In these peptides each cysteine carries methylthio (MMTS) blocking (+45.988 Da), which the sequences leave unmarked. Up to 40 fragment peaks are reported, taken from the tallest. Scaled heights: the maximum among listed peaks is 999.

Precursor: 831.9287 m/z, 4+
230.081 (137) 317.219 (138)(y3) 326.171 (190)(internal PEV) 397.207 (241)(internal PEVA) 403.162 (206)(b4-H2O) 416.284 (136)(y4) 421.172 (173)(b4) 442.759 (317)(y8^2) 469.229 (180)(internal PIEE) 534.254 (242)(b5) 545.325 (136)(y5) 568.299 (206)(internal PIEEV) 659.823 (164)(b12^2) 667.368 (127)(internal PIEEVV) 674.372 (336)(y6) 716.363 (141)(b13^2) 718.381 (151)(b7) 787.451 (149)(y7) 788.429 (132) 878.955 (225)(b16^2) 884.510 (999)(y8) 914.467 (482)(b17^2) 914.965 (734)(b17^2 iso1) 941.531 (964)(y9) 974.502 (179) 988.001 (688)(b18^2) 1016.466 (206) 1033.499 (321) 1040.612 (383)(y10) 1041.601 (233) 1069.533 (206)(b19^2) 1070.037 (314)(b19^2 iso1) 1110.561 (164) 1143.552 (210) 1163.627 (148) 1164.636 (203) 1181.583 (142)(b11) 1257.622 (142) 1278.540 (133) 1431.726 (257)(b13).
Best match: GFSEILAGKYDHLPEVAFYM[+15.9949]VGPIEEVVAK (99%)
PTMs: oxidation on M20 | Explained intensity: 80% | Cleavages seen: 18 of 29 | Protein: ATP synthase subunit beta (LOC103512041, A0A3Q0J398) | Position in protein: 259-288 | Species: Diaphorina citri | Observed mass: 3323.686 Da | Order not shown by the fragments: G1-E4, L6-A7, G8-D11, P14-V16, V28-K30

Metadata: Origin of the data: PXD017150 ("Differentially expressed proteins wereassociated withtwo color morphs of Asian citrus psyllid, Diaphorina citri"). The sample was taken from Diaphorina citri. The digest was prepared with trypsin. Mass spectrometer used: Q Exactive.